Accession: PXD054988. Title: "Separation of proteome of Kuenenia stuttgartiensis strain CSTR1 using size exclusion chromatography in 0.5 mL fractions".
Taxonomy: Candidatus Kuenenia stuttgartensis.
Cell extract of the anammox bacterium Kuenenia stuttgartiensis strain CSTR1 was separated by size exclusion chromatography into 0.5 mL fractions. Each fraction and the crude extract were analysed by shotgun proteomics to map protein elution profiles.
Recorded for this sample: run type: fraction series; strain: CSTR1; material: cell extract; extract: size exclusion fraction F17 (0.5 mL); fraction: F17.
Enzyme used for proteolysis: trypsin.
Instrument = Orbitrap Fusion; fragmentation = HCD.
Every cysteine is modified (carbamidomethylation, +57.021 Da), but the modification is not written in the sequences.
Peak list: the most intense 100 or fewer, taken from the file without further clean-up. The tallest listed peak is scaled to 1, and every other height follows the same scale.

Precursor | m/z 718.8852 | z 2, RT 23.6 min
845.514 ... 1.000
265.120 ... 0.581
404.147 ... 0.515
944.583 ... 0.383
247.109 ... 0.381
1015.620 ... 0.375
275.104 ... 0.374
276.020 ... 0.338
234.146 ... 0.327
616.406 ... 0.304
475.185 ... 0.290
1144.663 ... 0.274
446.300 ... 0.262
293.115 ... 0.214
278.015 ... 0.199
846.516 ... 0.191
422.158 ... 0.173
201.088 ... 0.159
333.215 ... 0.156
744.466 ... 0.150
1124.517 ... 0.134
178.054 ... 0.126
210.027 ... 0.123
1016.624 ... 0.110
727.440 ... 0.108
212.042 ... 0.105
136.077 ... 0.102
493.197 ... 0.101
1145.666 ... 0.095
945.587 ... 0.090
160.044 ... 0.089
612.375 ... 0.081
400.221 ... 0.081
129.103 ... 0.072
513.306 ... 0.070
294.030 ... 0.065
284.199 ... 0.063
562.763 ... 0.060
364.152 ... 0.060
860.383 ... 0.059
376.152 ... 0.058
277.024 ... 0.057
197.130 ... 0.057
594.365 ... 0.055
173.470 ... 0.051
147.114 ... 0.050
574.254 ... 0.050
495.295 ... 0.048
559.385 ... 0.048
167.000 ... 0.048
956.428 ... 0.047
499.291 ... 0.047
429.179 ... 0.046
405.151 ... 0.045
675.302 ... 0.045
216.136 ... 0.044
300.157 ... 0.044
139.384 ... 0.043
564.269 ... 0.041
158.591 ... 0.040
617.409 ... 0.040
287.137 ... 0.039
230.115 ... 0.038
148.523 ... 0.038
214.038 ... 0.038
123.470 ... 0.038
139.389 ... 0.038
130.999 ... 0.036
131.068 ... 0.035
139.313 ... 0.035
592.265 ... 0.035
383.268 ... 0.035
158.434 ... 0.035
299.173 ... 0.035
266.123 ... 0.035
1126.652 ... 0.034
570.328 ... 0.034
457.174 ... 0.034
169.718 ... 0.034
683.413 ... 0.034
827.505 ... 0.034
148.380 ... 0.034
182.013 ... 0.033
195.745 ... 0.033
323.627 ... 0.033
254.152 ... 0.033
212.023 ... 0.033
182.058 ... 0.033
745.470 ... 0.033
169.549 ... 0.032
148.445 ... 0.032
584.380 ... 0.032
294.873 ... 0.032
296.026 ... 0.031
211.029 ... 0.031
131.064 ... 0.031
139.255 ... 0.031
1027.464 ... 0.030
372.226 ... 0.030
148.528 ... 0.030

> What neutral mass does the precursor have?
From (m/z − 1.00728) × 2 we get 1435.756 Da.

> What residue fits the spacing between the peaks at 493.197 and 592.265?
Between the peaks lies a gap of 99.068, matching valine (V), for which the residue mass is 99.068.

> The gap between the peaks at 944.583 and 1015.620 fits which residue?
gap=71.037; residue=alanine (A); residue mass=71.037

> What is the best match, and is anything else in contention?
EYEAVTQGILVSK - 99%

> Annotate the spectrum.
y1-H2O+ 129.103
Imm-Y 136.077
y1+ 147.114
internal EA 201.088
y2-H2O+ 216.136
internal TQ 230.115
y2+ 234.146
a2+ 265.120
a2+ isotope 266.123
b2-H2O+ 275.104
internal GIL 284.199
internal TQG 287.137
b2+ 293.115
internal QGI 299.173
internal EAV 300.157
y3+ 333.215
internal YEA 364.152
internal GILV 383.268
internal AVTQ 400.221
b3-H2O+ 404.147
b3-H2O+ isotope 405.151
b3+ 422.158
y4+ 446.300
b4-H2O+ 475.185
b4+ 493.197
y5+ 559.385
a5+ 564.269
b5-H2O+ 574.254
b5+ 592.265
y6+ 616.406
y6+ isotope 617.409
b6-H2O+ 675.302
y7-NH3+ 727.440
y7+ 744.466
y7+ isotope 745.470
y8-H2O+ 827.505
y8+ 845.514
y8+ isotope 846.516
b8-H2O+ 860.383
y9+ 944.583
y9+ isotope 945.587
y10+ 1015.620
y10+ isotope 1016.624
y11-H2O+ 1126.652
y11+ 1144.663
y11+ isotope 1145.666